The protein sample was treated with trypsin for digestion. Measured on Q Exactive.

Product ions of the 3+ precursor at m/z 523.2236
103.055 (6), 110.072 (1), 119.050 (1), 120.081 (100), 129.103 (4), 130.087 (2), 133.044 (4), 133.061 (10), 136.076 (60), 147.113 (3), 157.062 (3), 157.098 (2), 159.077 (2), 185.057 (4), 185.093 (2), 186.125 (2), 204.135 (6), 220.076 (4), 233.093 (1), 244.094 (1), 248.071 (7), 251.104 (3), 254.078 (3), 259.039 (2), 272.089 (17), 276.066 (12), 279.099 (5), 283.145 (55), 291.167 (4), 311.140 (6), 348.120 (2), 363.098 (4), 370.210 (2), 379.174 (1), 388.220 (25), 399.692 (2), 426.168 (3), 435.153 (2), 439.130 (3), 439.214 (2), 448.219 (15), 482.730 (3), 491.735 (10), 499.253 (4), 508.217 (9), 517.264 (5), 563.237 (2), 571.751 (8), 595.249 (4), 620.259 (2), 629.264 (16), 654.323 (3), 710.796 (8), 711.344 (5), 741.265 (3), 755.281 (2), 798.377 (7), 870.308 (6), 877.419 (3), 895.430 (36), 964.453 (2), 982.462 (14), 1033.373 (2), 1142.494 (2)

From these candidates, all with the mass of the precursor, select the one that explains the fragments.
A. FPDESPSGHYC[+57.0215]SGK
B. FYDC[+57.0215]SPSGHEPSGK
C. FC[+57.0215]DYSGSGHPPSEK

Choice B, FYDC[+57.0215]SPSGHEPSGK. Count of matched b and y ions: 4 for A, 19 for B and 6 for C.

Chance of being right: 0.99
Matched peaks: 110.072 -> immonium H, 120.081 -> immonium F, 129.103 -> y1-H2O, 130.087 -> y1-NH3, 133.044 -> immonium C(cam), 136.076 -> immonium Y, 147.113 -> y1, 157.098 -> int(SP-CO), 185.093 -> int(SP), 186.125 -> y2-H2O, 204.135 -> y2, 220.076 -> int(C[+57.0215]S-CO), 248.071 -> int(C[+57.0215]S), 251.104 -> int(YD-CO), 276.066 -> int(DC[+57.0215]), 279.099 -> int(YD), 283.145 -> a2, 291.167 -> y3, 311.140 -> b2, 363.098 -> int(DC[+57.0215]S), 370.210 -> y4-H2O, 379.174 -> int(PSGH), 388.220 -> y4, 399.692 -> y8^2, 426.168 -> b3, 439.130 -> int(YDC[+57.0215]), 439.214 -> y9-H2O^2, 448.219 -> y9^2, 482.730 -> y10-H2O^2, 491.735 -> y10^2, 499.253 -> y5-H2O, 508.217 -> int(PSGHE), 517.264 -> y5, 563.237 -> y11-NH3^2, 571.751 -> y11^2, 620.259 -> y12-H2O^2, 629.264 -> y12^2, 654.323 -> y6, 710.796 -> y13^2, 711.344 -> y7, 798.377 -> y8, 877.419 -> y9-H2O, 895.430 -> y9, 964.453 -> y10-H2O, 982.462 -> y10, 1142.494 -> y11